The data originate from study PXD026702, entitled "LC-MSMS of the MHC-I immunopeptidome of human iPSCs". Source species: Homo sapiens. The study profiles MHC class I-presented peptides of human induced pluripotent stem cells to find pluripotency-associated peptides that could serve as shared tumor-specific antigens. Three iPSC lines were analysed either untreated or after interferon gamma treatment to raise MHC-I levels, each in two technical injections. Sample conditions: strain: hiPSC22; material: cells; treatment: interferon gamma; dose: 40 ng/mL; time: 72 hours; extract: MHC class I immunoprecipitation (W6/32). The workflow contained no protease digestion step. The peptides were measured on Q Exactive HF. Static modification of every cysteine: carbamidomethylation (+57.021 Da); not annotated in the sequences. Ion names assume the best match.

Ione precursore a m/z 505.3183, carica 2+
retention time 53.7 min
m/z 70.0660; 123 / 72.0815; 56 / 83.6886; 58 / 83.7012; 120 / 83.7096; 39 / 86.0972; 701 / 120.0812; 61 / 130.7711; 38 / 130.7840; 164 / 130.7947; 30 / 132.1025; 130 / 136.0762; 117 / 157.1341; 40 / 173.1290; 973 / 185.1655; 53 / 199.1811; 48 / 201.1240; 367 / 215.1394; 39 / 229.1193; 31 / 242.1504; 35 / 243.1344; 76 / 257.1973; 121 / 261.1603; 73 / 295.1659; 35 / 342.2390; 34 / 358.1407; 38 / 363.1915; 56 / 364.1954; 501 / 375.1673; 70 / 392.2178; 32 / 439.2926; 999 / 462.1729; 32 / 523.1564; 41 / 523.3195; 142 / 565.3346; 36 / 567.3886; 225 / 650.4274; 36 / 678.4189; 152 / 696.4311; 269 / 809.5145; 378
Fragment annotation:
| m/z | ion |
|---|---|
| 439.2926 | y4 |
| 173.1290 | a2 |
| 86.0972 | L/I immonium |
| 809.5145 | y7 |
| 201.1240 | b2 |
| 696.4311 | y6 |
| 567.3886 | y5 |
| 678.4189 | y6-H2O |
| 132.1025 | y1 |
| 70.0660 | P immonium |
| 243.1344 | internal IE |
| 215.1394 | internal IE-CO |
| 342.2390 | y3 |
Plausible peptides:
* SLIEKPPIL (very strong, 99%)
Explained intensity: 68%
Bond coverage: 6 of 8
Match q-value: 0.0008
Protein: Mediator of RNA polymerase II transcription subunit 19 (MED19, A0JLT2)
Position in protein: 129-137
Measured neutral mass: 1008.622 Da